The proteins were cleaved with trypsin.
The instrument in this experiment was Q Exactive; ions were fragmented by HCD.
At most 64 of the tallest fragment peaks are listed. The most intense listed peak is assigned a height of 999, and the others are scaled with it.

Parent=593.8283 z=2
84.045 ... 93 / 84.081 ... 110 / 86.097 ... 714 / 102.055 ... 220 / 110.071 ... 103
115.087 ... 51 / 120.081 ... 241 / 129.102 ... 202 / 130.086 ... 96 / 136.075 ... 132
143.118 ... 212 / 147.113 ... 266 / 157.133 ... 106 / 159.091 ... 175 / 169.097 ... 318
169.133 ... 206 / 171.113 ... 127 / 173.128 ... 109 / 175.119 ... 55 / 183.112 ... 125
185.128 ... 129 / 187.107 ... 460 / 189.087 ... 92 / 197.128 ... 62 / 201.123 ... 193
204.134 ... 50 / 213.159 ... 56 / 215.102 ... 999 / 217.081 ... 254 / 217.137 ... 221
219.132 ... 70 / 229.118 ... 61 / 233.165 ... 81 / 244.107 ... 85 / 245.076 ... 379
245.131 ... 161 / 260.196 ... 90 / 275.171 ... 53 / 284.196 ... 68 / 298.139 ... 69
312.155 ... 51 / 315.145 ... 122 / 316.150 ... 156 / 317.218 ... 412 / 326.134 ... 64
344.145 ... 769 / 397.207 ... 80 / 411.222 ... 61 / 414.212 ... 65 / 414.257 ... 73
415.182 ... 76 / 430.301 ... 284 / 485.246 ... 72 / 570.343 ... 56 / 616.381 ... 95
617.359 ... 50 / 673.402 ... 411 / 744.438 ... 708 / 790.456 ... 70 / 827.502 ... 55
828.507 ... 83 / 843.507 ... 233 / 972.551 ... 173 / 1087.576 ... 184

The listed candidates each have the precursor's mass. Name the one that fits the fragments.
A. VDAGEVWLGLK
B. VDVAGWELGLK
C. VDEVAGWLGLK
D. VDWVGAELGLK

C, i.e. VDEVAGWLGLK. Matched fragment ions of the b and y series: 8 for A, 7 for B, 12 for C and 7 for D.

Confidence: 99%
Matched peaks: y(1) = 147.113, y(2) = 260.196, y(3) = 317.218, y(4) = 430.301, y(5) = 616.381, y(6) = 673.402, y(7) = 744.438, y(8) = 843.507, y(9) = 972.551, y(10) = 1087.576, b(2) = 215.102, b(3) = 344.145, y(1)-H2O = 129.102, y(1)-NH3 = 130.086, b(3)-H2O = 326.134, a(2) = 187.107, a(3) = 316.150, int(VA-CO) = 143.118, int(VA) = 171.113, int(EV-CO) = 201.123, int(DE-CO) = 217.081, int(EV) = 229.118, int(GW) = 244.107, int(DE) = 245.076, int(LGL) = 284.196, int(AGW) = 315.145, int(VAGW) = 414.212, int(DEVA) = 415.182, immonium E-H2O = 84.045, immonium K-NH3 = 84.081, immonium L/I = 86.097, immonium E = 102.055, immonium W = 159.091